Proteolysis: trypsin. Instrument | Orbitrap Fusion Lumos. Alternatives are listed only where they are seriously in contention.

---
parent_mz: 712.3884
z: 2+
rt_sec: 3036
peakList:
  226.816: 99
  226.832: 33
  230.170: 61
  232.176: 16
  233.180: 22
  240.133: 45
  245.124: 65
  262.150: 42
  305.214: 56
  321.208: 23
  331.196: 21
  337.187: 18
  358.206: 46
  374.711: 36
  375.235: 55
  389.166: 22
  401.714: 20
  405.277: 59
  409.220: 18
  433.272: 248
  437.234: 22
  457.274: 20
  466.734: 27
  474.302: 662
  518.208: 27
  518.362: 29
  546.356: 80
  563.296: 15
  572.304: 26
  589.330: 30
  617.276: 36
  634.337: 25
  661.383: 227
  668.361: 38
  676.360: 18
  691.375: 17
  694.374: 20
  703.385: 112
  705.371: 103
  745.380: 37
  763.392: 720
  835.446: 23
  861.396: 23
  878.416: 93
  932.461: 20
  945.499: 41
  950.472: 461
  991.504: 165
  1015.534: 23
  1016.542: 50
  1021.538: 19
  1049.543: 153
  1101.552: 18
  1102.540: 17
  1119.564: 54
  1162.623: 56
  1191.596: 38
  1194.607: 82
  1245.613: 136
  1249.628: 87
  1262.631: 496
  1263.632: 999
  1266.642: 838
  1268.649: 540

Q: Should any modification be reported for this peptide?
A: Yes, list a TMTpro tag on the N-terminus.

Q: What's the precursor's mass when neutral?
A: Applying (m/z − 1.00728) × 2 yields 1422.762 Da.

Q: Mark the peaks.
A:
262.150	y2 +SR
375.235	y3 +L
474.302	y4 +V
589.330	y5 +D
676.360	y6 +S
763.392	y7 +S
878.416	y8 +D
991.504	y9 +I
433.272	b1 +(+304.21)-Q
546.356	b2 +I
661.383	b3 +D
835.446	b5 +SS
950.472	b6 +D
1049.543	b7 +V
1162.623	b8 +L
245.124	y2-NH3
358.206	y3-NH3
457.274	y4-NH3
572.304	y5-NH3
745.380	y7-H2O
861.396	y8-NH3
932.461	b6-H2O
405.277	a1
518.362	a2
703.385	precursor-H2O 2+
389.166	int SSDV
305.214	intact tag

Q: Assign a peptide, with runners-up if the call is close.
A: (+304.21)-QIDSSDVLSR (near certain, 99%)

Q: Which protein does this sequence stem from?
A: Capsular polysaccharide synthesis enzyme Cap5G (capG, Q6MME0), residues 182 to 191.